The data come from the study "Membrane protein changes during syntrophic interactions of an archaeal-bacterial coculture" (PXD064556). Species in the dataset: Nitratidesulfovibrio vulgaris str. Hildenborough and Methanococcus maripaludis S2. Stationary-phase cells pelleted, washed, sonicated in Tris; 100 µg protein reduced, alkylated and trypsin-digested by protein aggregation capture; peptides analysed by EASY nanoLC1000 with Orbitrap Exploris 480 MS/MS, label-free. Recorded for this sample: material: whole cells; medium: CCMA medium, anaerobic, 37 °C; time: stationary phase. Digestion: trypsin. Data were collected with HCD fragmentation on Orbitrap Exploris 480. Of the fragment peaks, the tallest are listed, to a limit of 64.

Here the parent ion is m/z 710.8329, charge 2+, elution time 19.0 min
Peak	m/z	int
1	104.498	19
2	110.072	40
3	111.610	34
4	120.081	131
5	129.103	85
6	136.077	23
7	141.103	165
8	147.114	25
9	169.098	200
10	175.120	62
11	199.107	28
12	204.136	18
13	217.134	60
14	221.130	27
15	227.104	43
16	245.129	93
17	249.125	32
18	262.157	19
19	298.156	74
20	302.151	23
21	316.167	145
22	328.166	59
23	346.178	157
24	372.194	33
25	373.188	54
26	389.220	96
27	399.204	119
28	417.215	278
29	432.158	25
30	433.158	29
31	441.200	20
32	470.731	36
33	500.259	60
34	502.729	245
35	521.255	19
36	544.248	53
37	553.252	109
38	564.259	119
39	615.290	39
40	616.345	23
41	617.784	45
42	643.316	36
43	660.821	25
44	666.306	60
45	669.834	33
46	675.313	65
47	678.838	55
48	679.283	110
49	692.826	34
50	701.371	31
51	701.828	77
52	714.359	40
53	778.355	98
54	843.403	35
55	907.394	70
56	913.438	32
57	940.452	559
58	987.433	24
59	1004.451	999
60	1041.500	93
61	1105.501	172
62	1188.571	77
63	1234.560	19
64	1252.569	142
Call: APFTPEVDGNM(ox)AR
Est. probability: 99%
Modified residues: oxidation on M11 | Formula: C60H93N17O21S | Calculated monoisotopic mass: 1419.6453 Da | Error: +4.2 ppm | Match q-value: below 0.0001 | Source protein: Glyceraldehyde-3-phosphate dehydrogenase (gap-1, Q72EL3) | Protein positions: 57-69 | Organism: Nitratidesulfovibrio vulgaris
Peak annotations:
y1	175.120
y5	564.259
y6	679.283
y7	778.355
y8	907.394
y9	1004.451
y9^2	502.729
y10	1105.501
y10^2	553.252
y11	1252.569
y12^2	675.313
b2	169.098
b3	316.167
b4	417.215
b6	643.316
y5-64	500.259
y6-64	615.290
y7-64	714.359
y8-64	843.403
y9-64	940.452
y9-17	987.433
y9-64^2	470.731
y10-64	1041.500
y10-64^2	521.255
y10-18^2	544.248
y11-64	1188.571
y11-18	1234.560
y11-18^2	617.784
y12-18^2	666.306
b3-18	298.156
b4-18	399.204
a2	141.103
a4	389.220
prec-64^2	678.838
prec-18^2	701.828
int TP	199.107
int PF-28	217.134
int FT-28	221.130
int PE	227.104
int PF	245.129
int FT	249.125
int PFT-18	328.166
int PFT	346.178
int PEVD	441.200
F immonium	120.081